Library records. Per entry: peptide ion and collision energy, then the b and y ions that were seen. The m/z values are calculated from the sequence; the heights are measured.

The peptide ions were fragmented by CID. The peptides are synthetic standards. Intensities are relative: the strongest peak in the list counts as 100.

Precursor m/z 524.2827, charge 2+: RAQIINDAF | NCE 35
166.086 30 y(1)
228.146 8 b(2)
235.148 2 b(4)++
237.123 8 y(2)
291.690 3 b(5)++
348.711 2 b(6)++
352.150 5 y(3)
356.204 5 b(3)
406.225 30 b(7)++
441.743 100 b(8)++
466.193 32 y(4)
469.288 58 b(4)
579.277 9 y(5)
582.372 35 b(5)
692.361 8 y(6)
696.415 13 b(6)
811.442 20 b(7)
820.420 2 y(7)
882.479 86 b(8)

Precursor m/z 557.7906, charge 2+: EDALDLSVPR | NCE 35
175.119 5 y(1)
245.077 4 b(2)
272.172 100 y(2)
316.114 10 b(3)
371.240 46 y(3)
400.237 2 y(7)++
429.198 10 b(4)
435.756 2 y(8)++
458.272 78 y(4)
544.225 10 b(5)
571.356 48 y(5)
657.309 16 b(6)
686.383 77 y(6)
744.341 13 b(7)
799.467 15 y(7)
843.409 17 b(8)
870.504 13 y(8)

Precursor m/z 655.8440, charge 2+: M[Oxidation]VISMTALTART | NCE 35
247.111 4 b(2)
276.167 17 y(2)
347.204 13 y(3)
360.195 11 b(3)
447.227 3 b(4)
448.251 35 y(4)
476.250 1 y(9)++
532.792 3 y(10)++
561.336 19 y(5)
578.268 7 b(5)
582.326 14 y(11)++
596.315 100 b(11)++
632.373 81 y(6)
679.315 5 b(6)
733.420 18 y(7)
750.352 8 b(7)
863.437 14 b(8)
864.461 10 y(8)
951.493 20 y(9)
964.484 8 b(9)
1035.521 8 b(10)
1064.577 10 y(10)

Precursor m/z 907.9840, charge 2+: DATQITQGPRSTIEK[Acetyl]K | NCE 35
288.119 2 b(3)
317.218 23 y(2)
416.178 6 b(4)
446.261 6 y(3)
529.262 10 b(5)
559.345 4 y(4)
593.333 2 y(10)++
630.309 4 b(6)
643.857 10 y(11)++
660.393 3 y(5)
700.399 9 y(12)++
747.425 8 y(6)
758.368 4 b(7)
764.428 8 y(13)++
815.389 31 b(8)
834.931 4 b(15)++
850.471 100 y(15)++
1000.579 18 y(8)
1057.600 55 y(9)
1068.543 7 b(10)
1155.575 5 b(11)
1185.659 18 y(10)
1256.623 11 b(12)
1286.706 51 y(11)
1369.707 29 b(13)
1399.790 10 y(12)
1498.750 57 b(14)
1527.849 1 y(13)
1668.855 12 b(15)

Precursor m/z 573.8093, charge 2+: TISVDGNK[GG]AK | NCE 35
215.139 26 b(2)
218.150 3 y(2)
302.171 13 b(3)
316.180 4 y(5)++
373.693 8 y(6)++
401.239 6 b(4)
423.227 5 y(7)++
460.288 11 y(3)
465.238 4 b(8)++
466.743 97 y(8)++
500.757 8 b(9)++
516.266 50 b(5)
523.285 7 y(9)++
631.352 12 y(5)
687.331 10 b(7)
746.379 100 y(6)
845.448 18 y(7)
929.469 4 b(8)
932.480 89 y(8)
1000.506 10 b(9)

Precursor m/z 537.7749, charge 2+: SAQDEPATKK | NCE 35
159.076 6 b(2)
275.208 10 y(2)
287.135 10 b(3)
337.198 2 y(6)++
376.255 15 y(3)
402.162 37 b(4)
447.293 8 y(4)
458.740 100 y(8)++
464.722 4 b(9)++
494.259 25 y(9)++
531.205 15 b(5)
544.345 60 y(5)
673.388 69 y(6)
699.294 4 b(7)
788.415 92 y(7)
800.342 12 b(8)
916.473 23 y(8)
928.437 10 b(9)

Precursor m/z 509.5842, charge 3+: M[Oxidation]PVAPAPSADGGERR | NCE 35
166.114 7 y(2)++
175.119 3 y(1)
245.095 9 b(2)
287.656 39 y(5)++
331.220 4 y(2)
344.164 13 b(3)
345.170 7 y(6)++
380.688 1 y(7)++
415.201 17 b(4)
424.204 6 y(8)++
460.263 3 y(3)
472.731 41 y(9)++
556.776 100 y(11)++
574.306 13 y(5)
583.291 7 b(6)
592.294 84 y(12)++
641.829 73 y(13)++
676.817 3 b(14)++
680.344 1 b(7)
689.333 6 y(6)
690.355 36 y(14)++
953.440 7 b(10)
1196.525 1 b(13)